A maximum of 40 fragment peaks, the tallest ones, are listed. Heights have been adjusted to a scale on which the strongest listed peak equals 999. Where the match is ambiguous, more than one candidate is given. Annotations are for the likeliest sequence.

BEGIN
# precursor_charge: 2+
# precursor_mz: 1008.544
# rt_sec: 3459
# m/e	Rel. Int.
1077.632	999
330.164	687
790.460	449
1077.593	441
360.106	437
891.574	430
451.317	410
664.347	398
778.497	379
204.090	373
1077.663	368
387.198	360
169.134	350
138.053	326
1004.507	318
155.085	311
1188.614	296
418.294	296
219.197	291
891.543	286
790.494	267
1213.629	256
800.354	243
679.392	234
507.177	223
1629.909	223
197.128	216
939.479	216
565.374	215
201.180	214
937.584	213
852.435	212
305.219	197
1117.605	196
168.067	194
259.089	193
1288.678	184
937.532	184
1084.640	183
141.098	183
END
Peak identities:
  330.164 y3+ +PVD
  939.479 y9+
  418.294 b1+ +(+304.21)-I
  565.374 b2+ +F
  891.574 b5+ +NVL
  1077.632 b7+ +GE
  1629.909 b12+
Rank 1: (+304.21)-IFNVLGEPIDNLGPVD
ID confidence: about even, 45%
Close rivals: anything else - about even, 55%

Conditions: Taxonomy: Arachis hypogaea. Experimental condition: run type: fraction series; material: shell; extract: high-pH reversed-phase peptide fraction; itraq channels: mixed treatment conditions. The protease here was trypsin. Instrument for these spectra: TripleTOF 5600.